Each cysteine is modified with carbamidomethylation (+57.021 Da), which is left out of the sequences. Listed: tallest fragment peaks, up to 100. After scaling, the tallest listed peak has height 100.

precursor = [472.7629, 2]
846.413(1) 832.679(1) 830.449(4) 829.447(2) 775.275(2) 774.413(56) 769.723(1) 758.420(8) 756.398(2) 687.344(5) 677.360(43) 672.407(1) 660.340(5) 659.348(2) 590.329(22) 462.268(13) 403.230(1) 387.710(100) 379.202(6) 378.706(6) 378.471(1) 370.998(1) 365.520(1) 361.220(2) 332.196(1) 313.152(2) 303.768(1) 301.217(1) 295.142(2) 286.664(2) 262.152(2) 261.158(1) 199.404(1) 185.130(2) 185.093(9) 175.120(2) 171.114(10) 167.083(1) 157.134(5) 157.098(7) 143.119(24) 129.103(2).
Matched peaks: 175.120 y1; 262.152 y2; 361.220 y3; 462.268 y4; 590.329 y5; 677.360 y6; 774.413 y7; 387.710 y7 2+; 171.114 b2; 286.664 y5-H2O 2+; 659.348 y6-H2O; 660.340 y6-NH3; 756.398 y7-H2O; 378.706 y7-H2O 2+; 143.119 a2; 157.098 internal PS-CO; 167.083 internal PS-H2O; 185.093 internal PS; 295.142 internal PSQ-H2O; 313.152 internal PSQ
Top hit: AVPSQTVSR
Estimated probability: 99%
Intensity explained: 86%; Bonds covered: 7 of 8; Source protein: Synaptonemal complex protein 1 (SYCP1, Q15431); Protein's organism: Homo sapiens; Precursor neutral mass: 943.511 Da; Order not shown by the fragments: A1-V2

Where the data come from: The sample was taken from Homo sapiens. Digestion protease: trypsin. For these spectra the fragmentation method was HCD.